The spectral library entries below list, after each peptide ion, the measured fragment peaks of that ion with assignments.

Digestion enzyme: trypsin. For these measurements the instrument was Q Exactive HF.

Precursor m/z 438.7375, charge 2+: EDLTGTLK
(100.112, 11)
(102.055, 6) "a1"
(104.016, 2)
(110.071, 3)
(120.081, 5)
(123.988, 3)
(125.984, 3)
(129.102, 20) "y1-H2O"
(130.086, 11) "y1-NH3"
(131.081, 5)
(136.075, 3)
(147.112, 20) "y1"
(152.107, 2)
(155.080, 2)
(157.132, 2)
(159.076, 4)
(175.118, 8)
(181.060, 9)
(187.143, 6)
(199.071, 9)
(199.180, 6)
(201.123, 5) "y4-NH3++"
(210.025, 28)
(212.020, 43)
(214.017, 5)
(215.139, 5)
(217.082, 4) "a2"
(224.040, 63)
(226.036, 100)
(227.065, 7) "b2-H2O"
(228.032, 13)
(242.113, 3) "int. TGT-H2O"
(242.185, 3) "y2-H2O"
(245.076, 7) "b2"
(254.149, 3)
(260.123, 6) "int. TGT"
(260.196, 11) "y2"
(288.202, 3)
(294.143, 5)
(300.850, 2)
(310.175, 3)
(312.155, 4)
(327.203, 3)
(340.148, 3) "b3-H2O"
(355.195, 5)
(361.242, 3) "y3"
(373.207, 2) "int. LTGT"
(395.191, 3)
(400.254, 9) "y4-H2O"
(418.265, 27) "y4"
(420.725, 2)
(421.208, 3)
(423.187, 5)
(441.195, 6) "b4-H2O"
(501.301, 5) "y5-H2O"
(519.313, 37) "y5"
(560.314, 3)
(632.402, 11) "y6"
(633.349, 2)
(652.321, 4)
(711.431, 3)
(729.445, 6)
(746.422, 2)
(747.423, 5) "y7"
Certainty: 0.99

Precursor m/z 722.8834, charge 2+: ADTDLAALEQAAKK
(101.071, 19) "imm. Q"
(110.071, 28)
(120.080, 22)
(129.065, 13)
(129.102, 49) "y1-H2O"
(130.086, 14) "y1-NH3"
(136.075, 19)
(141.065, 9)
(147.112, 23) "y1"
(159.076, 10) "a2"
(171.076, 20)
(175.118, 32)
(185.091, 14)
(187.071, 25) "b2"
(192.068, 22)
(194.091, 11)
(212.102, 32)
(216.097, 21)
(217.080, 16)
(224.040, 50)
(228.134, 11)
(230.112, 26)
(233.164, 15)
(240.097, 16)
(243.107, 12)
(258.108, 23)
(261.158, 13)
(275.206, 10) "y2"
(288.118, 12) "b3"
(308.160, 16)
(325.186, 26)
(326.171, 10)
(343.197, 15)
(368.155, 10)
(385.133, 15) "b4-H2O"
(386.165, 11)
(401.283, 19)
(403.144, 27) "b4"
(424.253, 11)
(500.208, 35)
(501.221, 10)
(513.262, 9)
(516.229, 9) "b5"
(587.266, 11) "b6"
(613.292, 33)
(674.382, 43) "y6"
(705.350, 10)
(714.378, 35) "parent-NH3++"
(718.370, 100)
(770.412, 36)
(771.402, 11)
(787.467, 29) "y7"
(803.416, 10)
(831.457, 39)
(858.504, 48) "y8"
(917.463, 23)
(929.537, 61) "y9"
(1004.496, 89)
(1042.626, 14) "y10"
(1058.552, 9)
(1103.565, 45)
(1113.564, 14)
(1184.581, 11)
(1216.650, 27)
Certainty: 0.99

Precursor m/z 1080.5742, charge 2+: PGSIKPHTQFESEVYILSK
(129.102, 56) "y1-H2O"
(130.086, 9) "y1-NH3"
(136.075, 14) "imm. Y"
(147.112, 19) "y1"
(155.081, 17) "b2"
(192.068, 10)
(210.024, 7)
(216.133, 12) "y2-H2O"
(224.040, 100)
(224.102, 33) "b3-H2O"
(226.036, 14)
(234.144, 55) "y2"
(235.118, 12) "int. PH"
(242.113, 61) "b3"
(242.185, 9) "int. IK"
(309.191, 25)
(327.202, 75) "a4"
(329.218, 7) "y3-H2O"
(337.186, 47) "b4-H2O"
(347.228, 58) "y3"
(355.196, 68) "b4"
(460.312, 31) "y4"
(483.291, 57) "b5"
(611.811, 12) "b11++"
(623.375, 31) "y5"
(710.843, 23) "b13-H2O++"
(717.400, 14) "b7"
(719.850, 65) "b13++"
(722.455, 9)
(740.333, 8) "int. PHTQFE"
(755.388, 17)
(760.377, 16) "b14-H2O++"
(769.383, 91) "b14++"
(818.453, 12) "b8"
(836.919, 15)
(839.426, 15) "y14++"
(841.909, 18) "b15-H2O++"
(850.915, 94) "b15++"
(893.956, 7)
(898.451, 9) "b16-H2O++"
(898.953, 11) "b16-H2O++ isotope"
(903.472, 14) "y15++"
(907.457, 35) "b16++"
(938.506, 7)
(946.504, 10) "b9"
(956.405, 11)
(964.001, 15) "b17++"
(1007.524, 10) "b18++"
(1055.476, 22)
(1071.568, 17) "parent-H2O++"
(1218.537, 19)
(1222.619, 7) "b11"
(1331.627, 17)
(1342.702, 8)
(1438.693, 10) "b13"
(1443.737, 11) "y12"
(1444.718, 21)
(1445.692, 9)
(1537.763, 16) "b14"
(1659.820, 10) "y14-H2O"
(1677.843, 57) "y14"
(1700.817, 16) "b15"
(1813.931, 13)
(1814.910, 7)
Certainty: 0.99